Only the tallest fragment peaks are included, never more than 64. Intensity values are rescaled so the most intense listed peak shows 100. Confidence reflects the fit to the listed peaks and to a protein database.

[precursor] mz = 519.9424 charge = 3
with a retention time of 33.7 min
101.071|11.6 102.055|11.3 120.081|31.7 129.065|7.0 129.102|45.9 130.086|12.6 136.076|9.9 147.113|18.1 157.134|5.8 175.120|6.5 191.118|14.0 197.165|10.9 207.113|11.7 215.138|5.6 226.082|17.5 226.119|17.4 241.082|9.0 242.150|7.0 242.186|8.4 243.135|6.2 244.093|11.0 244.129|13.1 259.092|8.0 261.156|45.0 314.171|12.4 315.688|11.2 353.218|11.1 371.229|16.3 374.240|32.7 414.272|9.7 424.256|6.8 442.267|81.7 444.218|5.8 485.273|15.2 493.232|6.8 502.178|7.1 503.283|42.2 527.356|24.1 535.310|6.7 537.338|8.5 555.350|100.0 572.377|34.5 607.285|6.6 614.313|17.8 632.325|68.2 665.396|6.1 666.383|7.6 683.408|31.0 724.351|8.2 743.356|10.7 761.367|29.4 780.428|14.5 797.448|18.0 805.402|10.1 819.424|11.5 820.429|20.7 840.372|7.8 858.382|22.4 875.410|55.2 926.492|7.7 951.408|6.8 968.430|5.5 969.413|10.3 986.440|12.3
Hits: {"KLEALQNEEELNK": 0.99}
Modified residues: none
Intensity explained: 78%
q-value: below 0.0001
Residues the ladder does not order: K1-L2
Ion assignments:
555.350  b5
442.267  b4
632.325  y5
875.410  y7
129.102  y1-H2O
261.156  y2
503.283  y4
374.240  y3
683.408  b6
761.367  y6
527.356  a5
858.382  y7-NH3
147.113  y1
797.448  b7
614.313  y5-H2O
226.082  internal NE-H2O
371.229  b3
485.273  y4-H2O
780.428  b7-NH3
244.129  y2-NH3
130.086  y1-NH3
314.171  internal LEA
986.440  y8-NH3
101.071  imm. Q
102.055  imm. E
353.218  b3-H2O
244.093  internal NE
743.356  y6-H2O
414.272  a4
241.082  internal EE-H2O
537.338  b5-H2O
242.186  b2
259.092  internal EE
926.492  b8
666.383  b6-NH3
502.178  internal NEEE
242.150  internal LQ
493.232  y8-H2O(2+)
424.256  b4-H2O
243.135  internal LE
665.396  b6-H2O
215.138  internal LE-CO

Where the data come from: The analysed material came from Lathyrus oleraceus. The digest was prepared with trypsin. Analysis was carried out on Orbitrap Eclipse.